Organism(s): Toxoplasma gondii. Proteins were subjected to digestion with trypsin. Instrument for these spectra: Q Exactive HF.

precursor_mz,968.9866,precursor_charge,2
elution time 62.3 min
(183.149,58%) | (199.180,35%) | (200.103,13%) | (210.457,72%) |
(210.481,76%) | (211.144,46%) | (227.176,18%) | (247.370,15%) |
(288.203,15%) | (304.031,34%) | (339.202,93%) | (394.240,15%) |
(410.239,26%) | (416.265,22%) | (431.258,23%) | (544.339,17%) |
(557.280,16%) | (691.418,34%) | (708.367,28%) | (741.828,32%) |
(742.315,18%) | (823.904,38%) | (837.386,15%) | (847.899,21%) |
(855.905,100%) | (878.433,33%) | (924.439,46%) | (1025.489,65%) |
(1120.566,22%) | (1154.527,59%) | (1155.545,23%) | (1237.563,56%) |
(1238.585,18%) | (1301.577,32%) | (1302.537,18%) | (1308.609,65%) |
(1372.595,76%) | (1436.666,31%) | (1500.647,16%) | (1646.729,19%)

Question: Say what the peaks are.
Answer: y2 +LR 288.20, y3 +Q 416.27, y5 +YE 708.37, y7 +SE 924.44, y8 +T 1025.49, y9 +E 1154.53, y10 +M[Oxidation] 1301.58, y11 +A 1372.60, y12 +Q 1500.65, y14++ +PL 855.91, b2 +LL 227.18, y10-CH4SO 1237.56, y11-CH4SO 1308.61, y12-CH4SO 1436.67, y12-H2O++ 741.83, y12-NH3++ 742.32, y14-CH4SO++ 823.90, a2 199.18, int. PLQ 339.20, int. PLQA 410.24

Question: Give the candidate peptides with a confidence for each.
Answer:
  LLPLQAM[Oxidation]ETSEYEQLR [very strong, 99%]

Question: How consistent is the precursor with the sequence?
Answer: Error in ppm: -1.3 (calculated m/z 968.9879).

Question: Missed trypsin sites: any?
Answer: No, none.

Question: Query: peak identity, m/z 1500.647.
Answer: The ion y12 gives the peak at m/z 1500.647; it corresponds to the last 12 residues (QAMETSEYEQLR), charge 1+.

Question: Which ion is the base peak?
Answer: Peak at m/z 855.905, assigned y14++: the last 14 residues (PLQAMETSEYEQLR), charge 2+.